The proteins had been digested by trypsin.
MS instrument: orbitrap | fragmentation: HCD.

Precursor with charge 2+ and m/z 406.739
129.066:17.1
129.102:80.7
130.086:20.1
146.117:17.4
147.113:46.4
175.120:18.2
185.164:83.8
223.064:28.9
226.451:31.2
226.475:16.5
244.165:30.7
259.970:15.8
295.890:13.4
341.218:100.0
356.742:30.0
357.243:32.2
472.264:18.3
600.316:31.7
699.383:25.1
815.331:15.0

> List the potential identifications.
IVQMPPK, confident

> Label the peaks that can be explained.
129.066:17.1 [?]
129.102:80.7 [y(1)-H2O]
130.086:20.1 [y(1)-NH3]
146.117:17.4 [?]
147.113:46.4 [y(1)]
175.120:18.2 [?]
185.164:83.8 [a(2)]
223.064:28.9 [?]
226.451:31.2 [?]
226.475:16.5 [?]
244.165:30.7 [y(2)]
259.970:15.8 [?]
295.890:13.4 [?]
341.218:100.0 [b(3)]
356.742:30.0 [?]
357.243:32.2 [?]
472.264:18.3 [b(4)]
600.316:31.7 [y(5)]
699.383:25.1 [y(6)]
815.331:15.0 [?]